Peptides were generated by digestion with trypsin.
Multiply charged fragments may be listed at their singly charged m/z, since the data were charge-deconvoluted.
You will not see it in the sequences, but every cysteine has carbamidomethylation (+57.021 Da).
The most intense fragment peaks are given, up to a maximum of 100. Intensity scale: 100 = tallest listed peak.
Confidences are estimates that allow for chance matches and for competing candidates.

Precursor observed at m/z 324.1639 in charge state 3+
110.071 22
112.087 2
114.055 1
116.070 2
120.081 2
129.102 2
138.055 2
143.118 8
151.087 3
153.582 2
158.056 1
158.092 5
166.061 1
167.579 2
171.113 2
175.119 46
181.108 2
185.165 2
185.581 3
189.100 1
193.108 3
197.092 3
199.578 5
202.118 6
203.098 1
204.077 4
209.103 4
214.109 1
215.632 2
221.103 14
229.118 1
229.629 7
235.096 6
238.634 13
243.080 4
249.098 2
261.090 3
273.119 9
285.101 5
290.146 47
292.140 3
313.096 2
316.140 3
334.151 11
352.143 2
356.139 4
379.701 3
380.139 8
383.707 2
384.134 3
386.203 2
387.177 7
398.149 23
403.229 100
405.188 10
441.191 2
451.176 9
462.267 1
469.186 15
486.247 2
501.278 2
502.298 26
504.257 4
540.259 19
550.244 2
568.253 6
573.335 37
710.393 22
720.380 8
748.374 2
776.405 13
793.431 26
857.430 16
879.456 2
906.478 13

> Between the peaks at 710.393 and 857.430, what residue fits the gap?
Gap 147.037: methionine (M) with oxidation, residue mass 147.035.

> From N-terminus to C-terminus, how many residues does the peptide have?
8 residues.

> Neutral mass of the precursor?
969.470 Da, obtained as 3 × (m/z − 1.00728).

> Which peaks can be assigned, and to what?
y1+ +R at 175.119, y2+ +D at 290.146, y3+ +I at 403.229, y3++ at 202.118, y4+ +V at 502.298, y5+ +A at 573.335, y6+ +H at 710.393, y7+ +M[Oxidation] at 857.430, b1+ +[Acetyl]-A at 114.055, b2+ +M[Oxidation] at 261.090, b3+ +H at 398.149, b3++ at 199.578, b4+ +A at 469.186, b4++ at 235.096, b5+ +V at 568.253, y1-NH3+ at 158.092, y2-NH3+ at 273.119, y3-NH3+ at 386.203, y7-CH4SO+ at 793.431, b2-CH4SO+ at 197.092, b2-H2O+ at 243.080, b3-CH4SO+ at 334.151, b3-H2O+ at 380.139, b4-CH4SO+ at 405.188, b4-H2O+ at 451.176, b5-CH4SO+ at 504.257, b5-H2O+ at 550.244, a4+ at 441.191, a5+ at 540.259, int AV-CO at 143.118, int AV at 171.113, int HA-CO at 181.108, int HA at 209.103, int ID at 229.118, int M[Oxidation]H at 285.101, int M[Oxidation]HA at 356.139, H immonium at 110.071, R-NH3 immonium at 112.087

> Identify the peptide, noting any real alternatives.
  [Acetyl]-AM[Oxidation]HAVIDR - 85%

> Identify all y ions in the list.
y1, y2, y3, y4, y5, y6 and y7.

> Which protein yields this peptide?
Ribulose bisphosphate carboxylase large chain (rbcL, Q3C1J4, Nicotiana sylvestris), residues 296 to 303.

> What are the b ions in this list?
b1, b2, b3, b4 and b5.

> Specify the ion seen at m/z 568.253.
m/z 568.253 is identified as b5+, representing the first 5 residues (AMHAV), charge 1+.